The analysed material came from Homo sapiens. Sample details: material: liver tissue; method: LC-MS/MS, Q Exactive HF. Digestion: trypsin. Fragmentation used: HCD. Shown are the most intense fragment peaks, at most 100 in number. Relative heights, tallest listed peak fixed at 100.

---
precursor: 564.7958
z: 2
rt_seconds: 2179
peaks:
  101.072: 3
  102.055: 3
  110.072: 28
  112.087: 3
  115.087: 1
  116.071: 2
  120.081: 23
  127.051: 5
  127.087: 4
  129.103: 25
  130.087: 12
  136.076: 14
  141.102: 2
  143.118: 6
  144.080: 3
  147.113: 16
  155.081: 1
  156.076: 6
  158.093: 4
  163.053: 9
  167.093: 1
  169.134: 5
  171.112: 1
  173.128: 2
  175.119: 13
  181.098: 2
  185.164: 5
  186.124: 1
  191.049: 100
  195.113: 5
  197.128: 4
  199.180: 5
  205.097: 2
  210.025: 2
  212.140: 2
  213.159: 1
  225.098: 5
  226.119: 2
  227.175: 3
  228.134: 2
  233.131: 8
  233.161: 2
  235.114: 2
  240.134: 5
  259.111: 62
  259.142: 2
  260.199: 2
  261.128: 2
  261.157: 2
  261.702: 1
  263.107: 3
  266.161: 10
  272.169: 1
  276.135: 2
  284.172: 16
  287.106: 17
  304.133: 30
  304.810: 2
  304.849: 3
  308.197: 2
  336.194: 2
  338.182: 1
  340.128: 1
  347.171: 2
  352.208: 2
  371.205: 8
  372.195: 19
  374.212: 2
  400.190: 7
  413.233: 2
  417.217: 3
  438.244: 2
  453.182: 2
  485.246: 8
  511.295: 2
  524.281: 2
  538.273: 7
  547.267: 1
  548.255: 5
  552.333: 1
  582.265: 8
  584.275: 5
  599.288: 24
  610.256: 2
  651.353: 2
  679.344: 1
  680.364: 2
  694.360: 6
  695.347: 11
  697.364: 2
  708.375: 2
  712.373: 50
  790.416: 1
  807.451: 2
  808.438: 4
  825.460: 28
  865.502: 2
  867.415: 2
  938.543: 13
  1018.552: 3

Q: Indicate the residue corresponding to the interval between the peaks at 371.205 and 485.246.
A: The residue matching the gap of 114.041 is asparagine (N), residue mass 114.043.

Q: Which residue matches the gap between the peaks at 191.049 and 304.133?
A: Subtraction gives 113.084, which matches the residue mass of leucine or isoleucine (L/I) (113.084).

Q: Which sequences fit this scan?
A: [+43.0058]-M[+15.9949]ILLNNSHK [99%]

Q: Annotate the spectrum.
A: 147.113 -> y1, 284.172 -> y2, 371.205 -> y3, 485.246 -> y4, 599.288 -> y5, 712.373 -> y6, 825.460 -> y7, 413.233 -> y7²⁺, 938.543 -> y8, 191.049 -> b1, 304.133 -> b2, 417.217 -> b3, 129.103 -> y1-H2O, 130.087 -> y1-NH3, 266.161 -> y2-H2O, 582.265 -> y5-NH3, 694.360 -> y6-H2O, 695.347 -> y6-NH3, 807.451 -> y7-H2O, 808.438 -> y7-NH3, 240.134 -> b2-CH4SO, 163.053 -> a1, 276.135 -> a2, 199.180 -> IL-CO internal, 225.098 -> SH internal, 227.175 -> IL internal, 228.134 -> LN internal, 453.182 -> NNSH internal, 110.072 -> imm H

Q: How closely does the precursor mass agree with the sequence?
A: Theoretical m/z 564.7951; mass error +1.2 ppm.